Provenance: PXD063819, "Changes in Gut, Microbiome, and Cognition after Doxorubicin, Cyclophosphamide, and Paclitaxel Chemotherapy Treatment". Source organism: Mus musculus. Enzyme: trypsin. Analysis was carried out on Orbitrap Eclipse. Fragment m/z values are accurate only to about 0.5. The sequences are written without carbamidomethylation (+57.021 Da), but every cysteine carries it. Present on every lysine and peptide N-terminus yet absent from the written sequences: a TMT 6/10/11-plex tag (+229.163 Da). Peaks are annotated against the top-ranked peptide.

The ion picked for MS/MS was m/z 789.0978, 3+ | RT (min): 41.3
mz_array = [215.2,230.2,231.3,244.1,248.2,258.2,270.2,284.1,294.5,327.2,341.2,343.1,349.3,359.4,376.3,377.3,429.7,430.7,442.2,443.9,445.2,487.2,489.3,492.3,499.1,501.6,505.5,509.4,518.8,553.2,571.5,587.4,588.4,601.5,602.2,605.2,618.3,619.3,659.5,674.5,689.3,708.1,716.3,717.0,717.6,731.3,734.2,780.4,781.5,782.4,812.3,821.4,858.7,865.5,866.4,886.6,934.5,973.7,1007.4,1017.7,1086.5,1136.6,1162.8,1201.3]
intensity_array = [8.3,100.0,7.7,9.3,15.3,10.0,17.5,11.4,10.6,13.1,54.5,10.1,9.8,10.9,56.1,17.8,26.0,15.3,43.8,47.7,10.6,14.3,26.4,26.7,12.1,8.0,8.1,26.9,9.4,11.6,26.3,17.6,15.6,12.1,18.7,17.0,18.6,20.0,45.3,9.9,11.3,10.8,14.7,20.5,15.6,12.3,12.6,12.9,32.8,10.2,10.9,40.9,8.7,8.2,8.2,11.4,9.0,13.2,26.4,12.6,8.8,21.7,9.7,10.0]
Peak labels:
376.3 y1
619.3 y3
734.2 y4
821.4 y5
934.5 y6
1162.8 y8
587.4 b1
294.5 b1^2
886.6 b4
443.9 b4^2
1017.7 b5
509.4 b5^2
659.5 b7^2
487.2 y2-H2O
602.2 b6^2 or y3-NH3
716.3 b8^2 or y4-H2O
377.3 y1 isotope
Best match: KLGEMWNNLSDNEK
ID confidence: 99%
PTMs: only the fixed ones
Formula: C95[13C]12H172N23[15N]3O31S
Share of listed intensity explained: 32%
Organism: Mus musculus
Precursor neutral mass: 2364.272 Da
Order taken from the database: L2-E4, N12-E13